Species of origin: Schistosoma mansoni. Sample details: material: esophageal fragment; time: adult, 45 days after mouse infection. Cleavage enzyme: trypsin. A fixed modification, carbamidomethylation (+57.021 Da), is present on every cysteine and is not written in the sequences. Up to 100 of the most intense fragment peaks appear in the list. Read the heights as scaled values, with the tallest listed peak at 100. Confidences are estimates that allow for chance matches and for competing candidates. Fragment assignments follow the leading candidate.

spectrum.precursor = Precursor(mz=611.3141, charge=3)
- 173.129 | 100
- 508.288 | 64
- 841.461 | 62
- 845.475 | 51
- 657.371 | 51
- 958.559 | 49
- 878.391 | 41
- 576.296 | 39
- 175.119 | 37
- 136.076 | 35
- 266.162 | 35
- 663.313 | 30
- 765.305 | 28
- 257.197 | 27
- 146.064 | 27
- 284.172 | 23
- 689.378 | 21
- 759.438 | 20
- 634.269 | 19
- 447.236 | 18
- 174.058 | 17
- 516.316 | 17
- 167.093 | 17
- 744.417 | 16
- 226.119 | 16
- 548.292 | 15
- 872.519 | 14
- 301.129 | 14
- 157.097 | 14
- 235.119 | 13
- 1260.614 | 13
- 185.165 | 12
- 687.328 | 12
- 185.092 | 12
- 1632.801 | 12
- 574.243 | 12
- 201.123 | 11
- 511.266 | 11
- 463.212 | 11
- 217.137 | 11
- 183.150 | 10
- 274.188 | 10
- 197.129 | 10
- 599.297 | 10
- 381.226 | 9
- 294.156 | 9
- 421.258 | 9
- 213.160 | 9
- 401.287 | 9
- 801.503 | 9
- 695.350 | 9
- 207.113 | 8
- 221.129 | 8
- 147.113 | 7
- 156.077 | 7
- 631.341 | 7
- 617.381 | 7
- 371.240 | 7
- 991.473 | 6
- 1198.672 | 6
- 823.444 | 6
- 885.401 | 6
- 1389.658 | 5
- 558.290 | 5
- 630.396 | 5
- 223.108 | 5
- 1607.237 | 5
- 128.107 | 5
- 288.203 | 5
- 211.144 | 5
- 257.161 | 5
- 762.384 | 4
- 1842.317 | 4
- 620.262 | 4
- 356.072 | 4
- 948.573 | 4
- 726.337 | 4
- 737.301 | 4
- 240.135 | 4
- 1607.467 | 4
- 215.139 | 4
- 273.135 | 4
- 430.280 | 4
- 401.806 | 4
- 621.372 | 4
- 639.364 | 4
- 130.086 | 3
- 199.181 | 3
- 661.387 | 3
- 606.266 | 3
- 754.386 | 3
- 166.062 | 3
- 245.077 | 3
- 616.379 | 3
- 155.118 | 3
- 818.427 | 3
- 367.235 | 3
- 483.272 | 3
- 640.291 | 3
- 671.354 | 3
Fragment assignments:
147.113 → y1 +K
284.172 → y2 +H
447.236 → y3 +Y
657.371 → y5 +PI
841.461 → y7 +PS
1198.672 → y10 +MLI
174.058 → b1 +(ac)-M
634.269 → b5
765.305 → b6 +M
878.391 → b7 +L
991.473 → b8 +I
130.086 → y1-NH3
266.162 → y2-H2O
823.444 → y7-H2O
146.064 → a1
463.212 → int(PPHM)
511.266 → int(PIYH)
558.290 → int(PSPIY)
576.296 → int(PPHML)
689.378 → int(PPHMLI)
695.350 → int(PSPIYH)
136.076 → immonium Y
What it could be: {"(ac)-MEPPHMLIPSPIYHK": "confident, 99%"}
Mods: acetylation on the N-terminus; Chemical formula: C85H130N20O21S2; Precursor error: +2.4 ppm; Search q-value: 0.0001; Source protein: CSP domain-containing protein (G4LYZ0); Location: 1-15
Apparently also in the isolation window: SIDSDGDGKLTLDDLIR (3+), giving y1 175.119, b2 201.123, y2 288.203, y3 401.287, y4 516.316, y5 631.341, y7 845.475, y8 958.559, y15 1632.801